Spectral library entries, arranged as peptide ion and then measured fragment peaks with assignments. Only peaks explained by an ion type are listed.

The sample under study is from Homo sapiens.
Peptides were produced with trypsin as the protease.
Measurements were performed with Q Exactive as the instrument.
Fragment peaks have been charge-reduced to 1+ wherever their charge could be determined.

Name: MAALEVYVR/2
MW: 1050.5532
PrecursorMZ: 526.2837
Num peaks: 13
157.13 9 int. AL-CO
175.09 32 a2
175.12 11 y1
185.13 3 int. AL
203.08 37 b2
274.12 36 b3
437.25 14 y3
536.32 33 y4
665.36 69 y5
778.44 46 y6
832.46 3 y7-NH3
849.48 100 y7
920.52 45 y8
Certainty: near certain

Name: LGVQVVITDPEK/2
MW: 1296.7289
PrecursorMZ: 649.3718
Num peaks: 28
147.11 6 y1
157.10 5 int. GV
171.11 11 b2
199.11 3 int. PE-CO
200.14 7 int. VQ-CO
227.10 7 int. PE
228.13 22 int. VQ
258.14 2 y2-H2O
270.18 14 b3
285.15 13 int. GVQ
327.20 8 int. VQV
373.21 86 y3
381.21 8 b4-NH3
384.22 9 int. GVQV
398.24 18 b4
469.31 8 a5
480.28 3 b5-NH3
488.23 16 y4
497.31 16 b5
589.28 35 y5
596.38 8 b6
702.36 48 y6
801.43 100 y7
900.50 76 y8
1010.55 20 y9-H2O
1011.54 14 y9-NH3
1028.55 41 y9
1184.64 21 y11
Certainty: near certain

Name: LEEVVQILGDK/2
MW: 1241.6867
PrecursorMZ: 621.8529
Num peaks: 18
147.11 13 y1
201.12 24 int. EV-CO
215.14 94 a2
228.13 14 int. VQ
229.12 7 int. EV
243.13 100 b2
286.14 7 int. LGD
319.16 30 y3
358.16 7 int. EEV
372.18 44 b3
432.24 42 y4
545.33 11 y5
613.34 16 precursor-NH3 2+
673.39 33 y6
772.45 81 y7
871.51 45 y8
1000.56 92 y9
1129.60 27 y10
Certainty: near certain